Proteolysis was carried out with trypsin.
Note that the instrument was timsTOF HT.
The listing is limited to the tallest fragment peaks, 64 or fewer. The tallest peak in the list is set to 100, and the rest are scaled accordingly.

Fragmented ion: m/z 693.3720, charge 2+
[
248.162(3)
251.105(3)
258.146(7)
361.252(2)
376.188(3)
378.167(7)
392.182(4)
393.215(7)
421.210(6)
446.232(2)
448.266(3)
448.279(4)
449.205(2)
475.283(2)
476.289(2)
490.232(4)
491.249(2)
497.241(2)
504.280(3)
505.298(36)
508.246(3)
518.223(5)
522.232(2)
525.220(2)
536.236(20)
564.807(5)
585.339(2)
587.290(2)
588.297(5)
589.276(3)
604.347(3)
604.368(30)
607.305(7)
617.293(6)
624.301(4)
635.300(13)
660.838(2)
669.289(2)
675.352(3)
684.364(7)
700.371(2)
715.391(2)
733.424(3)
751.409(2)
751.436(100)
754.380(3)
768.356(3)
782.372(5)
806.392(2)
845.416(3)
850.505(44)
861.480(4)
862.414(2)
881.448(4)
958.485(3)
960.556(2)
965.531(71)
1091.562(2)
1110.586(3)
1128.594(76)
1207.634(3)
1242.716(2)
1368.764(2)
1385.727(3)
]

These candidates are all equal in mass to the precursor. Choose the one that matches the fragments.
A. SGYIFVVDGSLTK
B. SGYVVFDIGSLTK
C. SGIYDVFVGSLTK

C; SGIYDVFVGSLTK. Matching the b and y ions to the spectrum gives 7 for A, 6 for B and 15 for C.

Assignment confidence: very strong
Peak assignments: 248.162: y2, 448.279: y4, 505.298: y5, 604.368: y6, 751.436: y7, 850.505: y8, 965.531: y9, 1128.594: y10, 564.807: y10^2+, 258.146: b3, 421.210: b4, 536.236: b5, 635.300: b6, 782.372: b7, 881.448: b8, 733.424: y7-H2O, 1110.586: y10-H2O, 518.223: b5-H2O, 617.293: b6-H2O, 393.215: a4, 754.380: a7, 684.364: prec-H2O^2+, 1385.727: prec, 378.167: int(YDV), 392.182: int(IYD), 449.205: int(GIYD), 491.249: int(IYDV)